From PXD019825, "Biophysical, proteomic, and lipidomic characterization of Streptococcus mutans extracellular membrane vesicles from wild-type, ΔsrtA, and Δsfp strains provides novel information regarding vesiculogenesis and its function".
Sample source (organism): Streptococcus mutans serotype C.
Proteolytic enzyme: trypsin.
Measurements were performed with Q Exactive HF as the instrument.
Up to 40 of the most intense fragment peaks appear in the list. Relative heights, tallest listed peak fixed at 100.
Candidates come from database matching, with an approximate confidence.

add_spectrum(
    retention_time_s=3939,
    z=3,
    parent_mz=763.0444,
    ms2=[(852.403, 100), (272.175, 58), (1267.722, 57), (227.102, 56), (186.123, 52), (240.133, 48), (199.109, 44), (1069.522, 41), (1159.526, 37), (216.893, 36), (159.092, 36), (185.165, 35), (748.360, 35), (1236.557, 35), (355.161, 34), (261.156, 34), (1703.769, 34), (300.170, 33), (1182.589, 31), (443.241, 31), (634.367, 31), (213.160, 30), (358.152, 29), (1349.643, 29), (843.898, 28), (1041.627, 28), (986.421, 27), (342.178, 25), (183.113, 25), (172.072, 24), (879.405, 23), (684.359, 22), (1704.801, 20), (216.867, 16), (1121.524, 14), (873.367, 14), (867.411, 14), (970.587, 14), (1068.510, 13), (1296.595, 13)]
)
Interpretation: IWGNIPEQLDEINEHHTNK
Posterior probability: 90%
Elemental formula: C100H151N29O33; Precursor error: +3.7 ppm; Explained intensity: 32%; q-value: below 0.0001; Protein: Glycerol-3-phosphate dehydrogenase [NAD(P)+] (gpsA, Q93D83); Neutral mass: 2286.111 Da; Residues whose order the peaks leave open: I1-W2, G3-I5, P6-Q8, E11-I12, N13-T17, N18-K19
Assigned peaks:
ion	m/z
y2+	261.156
y7+	879.405
y9+	1121.524
y10+	1236.557
y11+	1349.643
y14++	852.403
b2+	300.170
a2+	272.175
internal PEQ	355.161
internal WGN	358.152
imm(W)	159.092